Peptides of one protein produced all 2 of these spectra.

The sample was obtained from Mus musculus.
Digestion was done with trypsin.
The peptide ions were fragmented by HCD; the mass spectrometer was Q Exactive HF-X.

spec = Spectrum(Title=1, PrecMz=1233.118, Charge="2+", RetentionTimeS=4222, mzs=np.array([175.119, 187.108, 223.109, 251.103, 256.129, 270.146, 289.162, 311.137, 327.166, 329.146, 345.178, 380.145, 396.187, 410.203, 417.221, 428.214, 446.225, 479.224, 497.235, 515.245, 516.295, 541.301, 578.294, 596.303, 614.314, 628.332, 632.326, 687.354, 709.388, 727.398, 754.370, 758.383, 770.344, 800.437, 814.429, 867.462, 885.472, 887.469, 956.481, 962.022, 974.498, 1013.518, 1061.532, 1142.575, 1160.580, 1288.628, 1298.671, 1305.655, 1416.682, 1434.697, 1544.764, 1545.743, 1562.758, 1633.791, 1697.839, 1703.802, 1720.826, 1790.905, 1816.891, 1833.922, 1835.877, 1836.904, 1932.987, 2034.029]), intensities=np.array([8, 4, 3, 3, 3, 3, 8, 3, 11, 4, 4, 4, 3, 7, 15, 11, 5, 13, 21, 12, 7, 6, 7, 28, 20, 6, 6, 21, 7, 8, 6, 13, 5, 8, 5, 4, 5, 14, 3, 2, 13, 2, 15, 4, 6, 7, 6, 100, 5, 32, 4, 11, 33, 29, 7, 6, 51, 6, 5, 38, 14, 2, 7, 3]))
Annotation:
175.12,y1
289.16,y2
417.22,y3
687.35,y6
800.44,y7
887.47,y8
974.50,y9
1061.53,y10
1305.66,y12
1434.70,y13
1562.76,y14
1633.79,y15
1720.83,y16
1833.92,y17
1932.99,y18
2034.03,y19
187.11,b2
345.18,b4
632.33,b7
1160.58,b12
1288.63,y12-NH3
1416.68,y13-H2O
1545.74,y14-NH3
1703.80,y16-NH3
1816.89,y17-NH3
256.13,b3-H2O
327.17,b4-H2O
515.25,b6-H2O
614.31,b7-H2O
727.40,b8-H2O
814.43,b9-H2O
885.47,b10-H2O
1013.52,b11-H2O
1142.58,b12-H2O
311.14,int. AQE-H2O
329.15,int. AQE
Sequence: SVSASTVLSAQEPFSSSLGNVQNR - 0.99

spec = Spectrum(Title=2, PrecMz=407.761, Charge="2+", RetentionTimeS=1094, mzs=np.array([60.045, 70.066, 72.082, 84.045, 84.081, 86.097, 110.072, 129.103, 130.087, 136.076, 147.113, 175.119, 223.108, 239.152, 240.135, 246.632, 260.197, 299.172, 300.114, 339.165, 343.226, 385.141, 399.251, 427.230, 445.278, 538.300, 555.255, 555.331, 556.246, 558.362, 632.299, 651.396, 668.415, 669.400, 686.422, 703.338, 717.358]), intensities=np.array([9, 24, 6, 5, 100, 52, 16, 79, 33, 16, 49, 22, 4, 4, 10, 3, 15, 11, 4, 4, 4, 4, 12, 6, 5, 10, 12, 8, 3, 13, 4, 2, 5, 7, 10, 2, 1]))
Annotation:
147.11,y1
260.20,y2
445.28,y4
558.36,y5
686.42,y6
555.33,b5
668.42,b6
129.10,y1-H2O
130.09,y1-NH3
669.40,y6-NH3
239.15,b2-H2O
240.14,b2-NH3
538.30,b5-NH3
399.25,precursor-NH3^2+
299.17,int. INA
427.23,int. QINA
84.05,imm. Q-NH3
84.08,imm. K-NH3
86.10,imm. L/I
Sequence: KQINAIK - 0.99

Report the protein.
Dual specificity protein kinase TTK (Ttk, P35761).

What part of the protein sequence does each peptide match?
SVSASTVLSAQEPFSSSLGNVQNR (198-221), KQINAIK (546-552).

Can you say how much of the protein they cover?
The protein has 856 residues and they cover 31 of them (4%).